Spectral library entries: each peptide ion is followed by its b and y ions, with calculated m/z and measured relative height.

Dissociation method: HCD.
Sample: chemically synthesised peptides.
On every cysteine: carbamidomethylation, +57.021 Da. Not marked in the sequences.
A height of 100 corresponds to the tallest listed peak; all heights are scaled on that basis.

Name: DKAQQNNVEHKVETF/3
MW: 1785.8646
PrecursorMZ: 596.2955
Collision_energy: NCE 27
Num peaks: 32
166.086 39 y1
244.129 24 b2
267.134 30 y2
315.166 9 b3
343.167 3 b6(2+)
380.703 14 y6(2+)
396.177 3 y3
400.188 20 b7(2+)
443.225 7 b4
445.224 7 y7(2+)
449.723 13 b8(2+)
494.759 5 y8(2+)
514.244 2 b9(2+)
551.780 4 y9(2+)
571.283 4 b5
582.773 5 b10(2+)
608.801 7 y10(2+)
623.340 13 y5
646.821 8 b11(2+)
672.831 11 y11(2+)
685.326 6 b6
696.355 14 b12(2+)
736.860 18 y12(2+)
760.399 26 y6
760.876 45 b13(2+)
772.379 100 y13(2+)
799.369 23 b7
811.400 28 b14(2+)
889.441 29 y7
898.438 5 b8
988.510 4 y8
1027.480 5 b9

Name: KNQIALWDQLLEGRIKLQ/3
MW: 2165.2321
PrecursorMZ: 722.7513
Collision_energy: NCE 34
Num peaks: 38
147.076 67 y1
260.160 21 y2
357.735 5 y6(2+)
371.204 19 b3
388.255 14 y3
427.748 6 b7(2+)
478.798 16 y8(2+)
484.288 28 b4
485.261 7 b8(2+)
535.340 4 y9(2+)
549.291 8 b9(2+)
555.325 38 b5
599.369 3 y10(2+)
605.833 6 b10(2+)
656.883 5 y11(2+)
662.375 5 b11(2+)
668.409 82 b6
714.462 53 y6
749.922 10 y12(2+)
806.464 6 y13(2+)
833.457 12 b14(2+)
841.983 11 y14(2+)
843.505 79 y7
854.488 20 b7
889.999 25 b15(2+)
898.525 11 y15(2+)
954.047 41 b16(2+)
956.589 100 y8
962.554 5 y16(2+)
969.515 29 b8
1010.589 7 b17(2+)
1019.576 7 y17(2+)
1069.673 31 y9
1097.574 30 b9
1197.731 12 y10
1210.658 8 b10
1312.758 14 y11
1498.838 5 y12

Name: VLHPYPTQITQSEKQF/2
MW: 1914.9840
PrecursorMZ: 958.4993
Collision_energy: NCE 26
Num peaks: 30
294.145 7 y2
350.219 100 b3
422.240 11 y3
447.271 2 b4
551.282 3 y4
610.335 12 b5
638.314 5 y5
653.836 2 y11(2+)
683.362 2 b12(2+)
747.883 2 b13(2+)
766.373 3 y6
783.894 15 y13(2+)
808.435 2 b7
811.930 8 b14(2+)
852.423 40 y14(2+)
867.421 14 y7
875.960 36 b15(2+)
908.965 4 y15(2+)
936.494 6 b8
980.505 2 y8
1049.578 10 b9
1108.563 1 y9
1150.625 4 b10
1278.684 7 b11
1306.664 13 y11
1365.716 3 b12
1469.727 3 y12
1494.759 9 b13
1566.780 39 y13
1622.854 5 b14

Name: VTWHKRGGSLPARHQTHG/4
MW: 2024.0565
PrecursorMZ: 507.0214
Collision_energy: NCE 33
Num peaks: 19
201.123 14 b2
213.098 34 y2
314.146 8 y3
452.231 16 y8(2+)
458.576 5 y13(3+)
461.754 5 b8(2+)
501.275 31 y14(3+)
528.627 3 b14(3+)
546.961 75 y15(3+)
571.313 3 b15(3+)
579.263 2 y5
604.996 7 b16(3+)
608.987 94 y16(3+)
609.310 100 y12(2+)
642.670 87 y17(3+)
645.857 7 b12(2+)
751.408 4 y14(2+)
819.938 7 y15(2+)
903.454 9 y8

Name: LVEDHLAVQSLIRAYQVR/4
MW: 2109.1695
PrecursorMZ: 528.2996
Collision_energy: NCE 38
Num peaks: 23
175.119 32 y1
213.160 6 b2
274.187 2 y2
342.202 2 b3
402.246 2 y3
453.269 3 y7(2+)
457.229 2 b4
509.811 3 y8(2+)
551.990 10 y14(3+)
553.327 18 y9(2+)
590.332 3 y15(3+)
594.288 7 b5
617.357 19 y10(2+)
633.346 3 y16(3+)
636.346 8 y5
666.369 5 y17(3+)
666.891 31 y11(2+)
702.410 100 y12(2+)
758.952 58 y13(2+)
778.409 4 b7
827.481 8 y14(2+)
884.995 5 y15(2+)
949.516 2 y16(2+)

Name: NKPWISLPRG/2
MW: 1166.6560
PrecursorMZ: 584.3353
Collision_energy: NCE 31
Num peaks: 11
243.145 20 b2
329.193 4 y3
340.198 1 b3
442.277 3 y4
463.266 46 y8(2+)
527.314 8 y9(2+)
529.309 19 y5
639.361 1 b5
642.393 18 y6
828.473 10 y7
925.525 100 y8